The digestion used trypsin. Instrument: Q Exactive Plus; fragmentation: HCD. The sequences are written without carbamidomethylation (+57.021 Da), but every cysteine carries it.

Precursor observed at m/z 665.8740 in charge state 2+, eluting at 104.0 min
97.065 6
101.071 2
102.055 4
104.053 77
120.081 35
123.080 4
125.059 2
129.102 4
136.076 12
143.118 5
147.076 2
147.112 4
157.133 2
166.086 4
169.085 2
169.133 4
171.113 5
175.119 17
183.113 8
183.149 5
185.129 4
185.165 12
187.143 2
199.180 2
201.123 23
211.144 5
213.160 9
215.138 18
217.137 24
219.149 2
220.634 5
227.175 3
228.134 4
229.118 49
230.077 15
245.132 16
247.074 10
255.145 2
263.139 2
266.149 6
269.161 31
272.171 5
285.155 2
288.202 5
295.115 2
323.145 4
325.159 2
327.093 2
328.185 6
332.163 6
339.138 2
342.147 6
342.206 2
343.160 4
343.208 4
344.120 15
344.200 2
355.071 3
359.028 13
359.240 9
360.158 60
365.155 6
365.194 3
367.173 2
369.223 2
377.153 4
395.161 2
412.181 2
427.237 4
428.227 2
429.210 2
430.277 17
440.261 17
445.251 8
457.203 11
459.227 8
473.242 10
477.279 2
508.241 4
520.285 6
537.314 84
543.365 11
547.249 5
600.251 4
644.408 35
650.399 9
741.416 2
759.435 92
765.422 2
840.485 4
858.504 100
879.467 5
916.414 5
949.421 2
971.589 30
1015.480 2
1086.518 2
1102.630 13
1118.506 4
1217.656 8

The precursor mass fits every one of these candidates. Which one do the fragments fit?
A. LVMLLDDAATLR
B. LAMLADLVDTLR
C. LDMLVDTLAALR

Option: C; peptide: LDMLVDTLAALR.

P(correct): 99%
Peak annotations:
y1	175.119
y2	288.202
y3	359.240
y4	430.277
y5	543.365
y6	644.408
y7	759.435
y8	858.504
y9	971.589
y10	1102.630
y11	1217.656
b2	229.118
b3	360.158
b4	473.242
b3-H2O	342.147
a2	201.123
a3	332.163
a4	445.251
int. LA-CO	157.133
int. LA	185.129
int. LV-CO	185.165
int. TL-CO	187.143
int. LV	213.160
int. TL	215.138
int. ML-CO	217.137
int. ML	245.132
int. DM	247.074
int. LVD	328.185
int. MLV	344.200
int. DMLV	459.227
imm. M	104.053
Likely also present: DNNLLGNFDLNDIPPAPR (3+, m/z 665.67): b2 230.077, y2 272.171, y3 343.208, b3 344.120, y4 440.261, b4 457.203, y5 537.314, y6 650.399, y7 765.422, y8 879.467